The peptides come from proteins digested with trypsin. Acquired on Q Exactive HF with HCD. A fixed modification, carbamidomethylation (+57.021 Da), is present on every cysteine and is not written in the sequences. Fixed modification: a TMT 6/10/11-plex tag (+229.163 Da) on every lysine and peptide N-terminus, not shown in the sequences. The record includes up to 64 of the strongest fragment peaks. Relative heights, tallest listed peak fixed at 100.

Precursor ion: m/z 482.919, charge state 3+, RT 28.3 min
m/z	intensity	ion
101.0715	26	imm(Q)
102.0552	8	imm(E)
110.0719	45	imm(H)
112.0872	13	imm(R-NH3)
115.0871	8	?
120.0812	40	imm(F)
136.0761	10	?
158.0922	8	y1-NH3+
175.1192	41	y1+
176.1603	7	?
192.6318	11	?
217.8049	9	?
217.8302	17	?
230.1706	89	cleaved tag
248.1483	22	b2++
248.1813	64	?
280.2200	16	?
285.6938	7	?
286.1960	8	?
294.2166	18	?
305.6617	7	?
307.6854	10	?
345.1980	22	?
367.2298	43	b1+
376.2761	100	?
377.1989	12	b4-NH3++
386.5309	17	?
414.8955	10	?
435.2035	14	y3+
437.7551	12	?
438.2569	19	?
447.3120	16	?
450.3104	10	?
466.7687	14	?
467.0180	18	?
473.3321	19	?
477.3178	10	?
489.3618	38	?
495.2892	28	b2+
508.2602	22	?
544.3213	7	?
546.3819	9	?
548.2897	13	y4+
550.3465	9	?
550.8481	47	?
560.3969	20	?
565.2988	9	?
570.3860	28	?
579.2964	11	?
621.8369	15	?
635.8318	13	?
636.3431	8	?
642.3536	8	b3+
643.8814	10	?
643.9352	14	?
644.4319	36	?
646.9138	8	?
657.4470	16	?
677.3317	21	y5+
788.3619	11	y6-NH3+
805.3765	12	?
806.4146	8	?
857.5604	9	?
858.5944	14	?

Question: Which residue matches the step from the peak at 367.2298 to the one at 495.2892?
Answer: Observed 128.0594, residue mass 128.0586, matched to glutamine (Q).

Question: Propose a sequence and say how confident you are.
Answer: HQFQELMER (confidence 99%)